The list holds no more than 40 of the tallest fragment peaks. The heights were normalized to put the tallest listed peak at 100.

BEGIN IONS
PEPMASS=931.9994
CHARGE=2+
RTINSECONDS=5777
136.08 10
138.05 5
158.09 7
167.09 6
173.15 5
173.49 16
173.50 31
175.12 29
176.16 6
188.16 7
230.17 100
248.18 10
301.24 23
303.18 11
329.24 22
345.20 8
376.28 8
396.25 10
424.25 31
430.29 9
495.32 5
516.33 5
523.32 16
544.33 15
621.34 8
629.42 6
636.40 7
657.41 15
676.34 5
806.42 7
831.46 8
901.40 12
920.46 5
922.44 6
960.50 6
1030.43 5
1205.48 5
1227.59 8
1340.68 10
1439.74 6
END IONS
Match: [TMT6plex]-H[Carbamidomethyl]VITYSLSPFEQR
Confidence: fairly confident
Monoisotopic mass: 1861.9889 Da
Share of listed intensity explained: 50%
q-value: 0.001
Precursor neutral mass: 1861.984 Da
Fragment assignments:
| m/z | ion |
|---|---|
| 136.08 | immonium Y |
| 158.09 | y(1)-NH3 |
| 175.12 | y(1) |
| 230.17 | intact tag |
| 303.18 | y(2) |
| 396.25 | a(1) |
| 424.25 | b(1) |
| 495.32 | a(2) |
| 523.32 | b(2) |
| 636.40 | b(3) |
| 676.34 | y(5) |
| 1227.59 | y(10) |
| 1340.68 | y(11) |
| 1439.74 | y(12) |

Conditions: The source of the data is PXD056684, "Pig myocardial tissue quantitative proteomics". The material is from Sus scrofa domesticus. The protease used was trypsin. The measurements used Orbitrap Fusion as the mass spectrometer and HCD for fragmentation.